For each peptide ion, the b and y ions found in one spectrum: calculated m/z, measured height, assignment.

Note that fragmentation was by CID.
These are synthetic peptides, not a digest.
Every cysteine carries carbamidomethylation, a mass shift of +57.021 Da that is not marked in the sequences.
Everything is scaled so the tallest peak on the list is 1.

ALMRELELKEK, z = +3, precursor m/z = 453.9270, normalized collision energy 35
147.113: 0.01 (y1)
185.128: 0.05 (b2)
202.629: 0.01 (y3 2+)
236.639: 0.01 (b4 2+)
259.171: 0.09 (y4 2+)
276.155: 0.02 (y2)
301.160: 0.01 (b5 2+)
316.169: 0.06 (b3)
357.702: 0.04 (b6 2+)
380.234: 0.16 (y6 2+)
404.250: 0.05 (y3)
422.223: 0.02 (b7 2+)
444.755: 0.06 (y7 2+)
472.270: 0.01 (b4)
478.765: 0.01 (b8 2+)
517.334: 0.12 (y4)
522.806: 0.04 (y8 2+)
542.813: 0.01 (b9 2+)
588.326: 1.00 (y9 2+)
601.313: 0.08 (b5)
607.334: 0.09 (b10 2+)
644.868: 0.18 (y10 2+)
646.377: 0.11 (y5)
714.397: 0.05 (b6)
759.461: 0.01 (y6)
843.439: 0.04 (b7)
888.504: 0.01 (y7)
956.523: 0.02 (b8)
1084.618: 0.01 (b9)

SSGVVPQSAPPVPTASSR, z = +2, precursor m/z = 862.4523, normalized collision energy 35
262.151: 0.01 (y2)
331.161: 0.03 (b4)
349.183: 0.01 (y3)
420.220: 0.01 (y4)
430.230: 0.11 (b5)
456.251: 0.01 (y9 2+)
521.268: 0.01 (y5)
527.282: 0.01 (b6)
535.285: 0.01 (y11 2+)
599.315: 0.01 (y12 2+)
618.321: 0.23 (y6)
647.841: 0.76 (y13 2+)
655.341: 0.02 (b7)
697.375: 0.09 (y14 2+)
717.389: 0.01 (y7)
742.373: 0.04 (b8)
746.910: 0.01 (y15 2+)
775.420: 0.02 (y16 2+)
813.410: 0.46 (b9)
814.442: 0.14 (y8)
910.463: 0.01 (b10)
911.495: 1.00 (y9)
982.532: 0.09 (y10)
1007.516: 0.01 (b11)
1069.564: 0.08 (y11)
1106.584: 0.15 (b12)
1197.622: 0.01 (y12)
1203.637: 0.01 (b13)
1294.675: 0.66 (y13)
1304.684: 0.01 (b14)
1375.722: 0.02 (b15)
1393.743: 0.02 (y14)
1462.754: 0.01 (b16)
1549.786: 0.01 (b17)
1549.833: 0.01 (y16)

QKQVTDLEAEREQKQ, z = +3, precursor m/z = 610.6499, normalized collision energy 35
202.119: 0.01 (y3 2+)
257.161: 0.01 (b2)
266.640: 0.01 (y4 2+)
275.171: 0.03 (y2)
293.171: 0.01 (b5 2+)
344.690: 0.07 (y5 2+)
385.219: 0.04 (b3)
403.230: 0.06 (y3)
407.227: 0.01 (b7 2+)
409.212: 0.01 (y6 2+)
444.730: 0.11 (y7 2+)
471.748: 0.01 (b8 2+)
484.288: 0.01 (b4)
507.267: 0.01 (b9 2+)
509.252: 0.06 (y8 2+)
532.273: 0.01 (y4)
565.794: 0.38 (y9 2+)
571.788: 0.02 (b10 2+)
585.336: 0.01 (b5)
623.307: 0.11 (y10 2+)
649.839: 0.01 (b11 2+)
673.831: 0.47 (y11 2+)
688.374: 0.02 (y5)
700.362: 0.02 (b6)
714.360: 0.10 (b12 2+)
723.365: 0.33 (y12 2+)
778.389: 0.33 (b13 2+)
787.394: 1.00 (y13 2+)
813.446: 0.01 (b7)
817.416: 0.02 (y6)
842.437: 0.19 (b14 2+)
851.442: 0.02 (y14 2+)
888.453: 0.03 (y7)
942.489: 0.01 (b8)
1013.526: 0.01 (b9)
1017.496: 0.01 (y8)
1130.580: 0.01 (y9)
1142.569: 0.01 (b10)
1245.607: 0.01 (y10)
1298.670: 0.01 (b11)
1346.655: 0.01 (y11)
1427.713: 0.01 (b12)
1445.723: 0.01 (y12)

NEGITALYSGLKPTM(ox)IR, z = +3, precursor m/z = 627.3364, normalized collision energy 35
175.119: 0.01 (y1)
218.123: 0.01 (y3 2+)
244.093: 0.07 (b2)
288.203: 0.01 (y2)
301.114: 0.06 (b3)
317.173: 0.01 (y5 2+)
381.221: 0.01 (y6 2+)
414.198: 0.06 (b4)
435.238: 0.01 (y3)
437.763: 0.01 (y7 2+)
466.273: 0.01 (y8 2+)
509.789: 0.02 (y9 2+)
515.246: 0.01 (b5)
536.286: 0.01 (y4)
586.283: 0.01 (b6)
591.321: 0.06 (y10 2+)
633.339: 0.03 (y5)
647.863: 0.08 (y11 2+)
672.862: 0.01 (b13 2+)
683.382: 0.17 (y12 2+)
699.367: 0.01 (b7)
723.385: 0.01 (b14 2+)
733.905: 0.77 (y13 2+)
761.434: 0.01 (y6)
790.447: 0.11 (y14 2+)
818.958: 1.00 (y15 2+)
853.445: 0.01 (b16 2+)
862.430: 0.01 (b8)
874.518: 0.01 (y7)
883.479: 0.01 (y16 2+)
931.539: 0.01 (y8)
949.463: 0.01 (b9)
1006.484: 0.01 (b10)
1018.571: 0.01 (y9)
1119.568: 0.01 (b11)
1181.635: 0.01 (y10)
1247.663: 0.01 (b12)

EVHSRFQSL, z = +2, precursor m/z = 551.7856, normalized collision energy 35
219.134: 0.10 (y2)
229.118: 0.01 (b2)
347.193: 0.03 (y3)
366.177: 0.13 (b3)
437.730: 1.00 (y7 2+)
442.722: 0.25 (b7 2+)
453.209: 0.01 (b4)
486.238: 0.30 (b8 2+)
487.264: 0.19 (y8 2+)
494.261: 0.03 (y4)
609.310: 0.06 (b5)
650.362: 0.07 (y5)
737.394: 0.31 (y6)
756.379: 0.05 (b6)
874.453: 0.09 (y7)
884.437: 0.08 (b7)
971.469: 0.01 (b8)

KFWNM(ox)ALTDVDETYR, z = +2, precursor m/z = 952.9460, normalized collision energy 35
276.171: 0.02 (b2)
338.182: 0.06 (y2)
439.230: 0.22 (y3)
449.201: 0.04 (y7 2+)
462.250: 0.07 (b3)
499.725: 0.01 (y8 2+)
562.266: 0.01 (b9 2+)
568.273: 0.75 (y4)
576.293: 0.06 (b4)
665.303: 0.04 (y11 2+)
683.299: 0.39 (y5)
722.325: 0.05 (y12 2+)
723.328: 0.05 (b5)
782.368: 0.97 (y6)
784.359: 0.03 (b13 2+)
794.365: 0.07 (b6)
815.364: 0.15 (y13 2+)
865.890: 0.02 (b14 2+)
888.898: 0.47 (y14 2+)
897.395: 0.47 (y7)
907.449: 0.23 (b7)
998.443: 1.00 (y8)
1008.497: 0.12 (b8)
1111.527: 0.67 (y9)
1123.524: 0.47 (b9)
1182.564: 0.65 (y10)
1222.593: 0.10 (b10)
1329.599: 0.20 (y11)
1337.620: 0.33 (b11)
1443.642: 0.31 (y12)
1466.662: 0.05 (b12)
1567.710: 0.01 (b13)
1629.721: 0.14 (y13)
1730.773: 0.05 (b14)
1776.790: 0.08 (y14)

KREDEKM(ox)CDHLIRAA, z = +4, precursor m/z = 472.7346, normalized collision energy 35
143.105: 0.01 (b2 2+)
159.100: 0.01 (y3 2+)
161.092: 0.01 (y2)
177.096: 0.01 (b4 3+)
207.627: 0.01 (b3 2+)
215.642: 0.01 (y4 2+)
220.110: 0.01 (b5 3+)
262.808: 0.01 (b6 3+)
265.140: 0.03 (b4 2+)
265.821: 0.01 (y7 3+)
272.184: 0.03 (y5 2+)
285.203: 0.01 (b2)
317.193: 0.03 (y3)
319.164: 0.01 (y8 3+)
329.661: 0.01 (b5 2+)
340.714: 0.11 (y6 2+)
365.164: 0.01 (b8 3+)
368.176: 0.01 (y9 3+)
393.709: 0.04 (b6 2+)
398.227: 0.02 (y7 2+)
403.506: 0.02 (b9 3+)
410.874: 0.07 (y10 3+)
414.246: 0.03 (b3)
430.277: 0.20 (y4)
453.888: 1.00 (y11 3+)
467.227: 0.01 (b7 2+)
478.243: 0.02 (y8 2+)
486.887: 0.06 (b11 3+)
492.231: 0.04 (y12 3+)
524.582: 0.02 (b12 3+)
529.273: 0.64 (b4)
535.245: 0.02 (y13 3+)
543.361: 0.16 (y5)
547.242: 0.01 (b8 2+)
551.760: 0.13 (y9 2+)
576.615: 0.02 (b13 3+)
587.279: 0.04 (y14 3+)
604.755: 0.06 (b9 2+)
615.808: 0.04 (y10 2+)
658.315: 0.03 (b5)
673.285: 0.06 (b10 2+)
680.329: 0.05 (y11 2+)
680.420: 0.05 (y6)
729.827: 0.01 (b11 2+)
786.369: 0.01 (b12 2+)
786.410: 0.01 (b6)
795.447: 0.01 (y7)
802.364: 0.01 (y13 2+)
955.478: 0.01 (y8)
1102.513: 0.01 (y9)
1208.503: 0.01 (b9)

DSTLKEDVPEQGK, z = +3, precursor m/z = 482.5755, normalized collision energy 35
147.113: 0.01 (y1)
203.066: 0.02 (b2)
204.134: 0.01 (y2)
231.121: 0.01 (y4 2+)
273.150: 0.01 (b5 2+)
279.648: 1.00 (y5 2+)
304.114: 0.01 (b3)
329.182: 0.02 (y6 2+)
332.193: 0.02 (y3)
337.671: 0.01 (b6 2+)
386.695: 0.02 (y7 2+)
395.185: 0.04 (b7 2+)
417.198: 0.04 (b4)
444.719: 0.45 (b8 2+)
451.217: 0.04 (y8 2+)
461.235: 0.12 (y4)
493.245: 0.01 (b9 2+)
515.264: 0.03 (y9 2+)
545.293: 0.02 (b5)
557.767: 0.02 (b10 2+)
558.288: 0.90 (y5)
571.806: 0.10 (y10 2+)
622.330: 0.25 (y11 2+)
650.307: 0.02 (b12 2+)
657.357: 0.01 (y6)
674.336: 0.02 (b6)
772.384: 0.01 (y7)
789.362: 0.13 (b7)
888.431: 0.26 (b8)

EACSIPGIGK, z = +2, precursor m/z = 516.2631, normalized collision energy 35
147.113: 0.01 (y1)
201.087: 0.01 (b2)
204.134: 0.12 (y2)
236.150: 0.01 (y5 2+)
317.218: 0.01 (y3)
361.118: 0.04 (b3)
374.240: 0.02 (y4)
416.223: 0.15 (y8 2+)
448.150: 0.01 (b4)
451.742: 0.01 (y9 2+)
471.293: 1.00 (y5)
561.234: 0.06 (b5)
584.377: 0.07 (y6)
658.286: 0.01 (b6)
671.409: 0.17 (y7)
715.308: 0.01 (b7)
828.392: 0.04 (b8)
831.439: 0.04 (y8)
885.413: 0.01 (b9)
902.476: 0.01 (y9)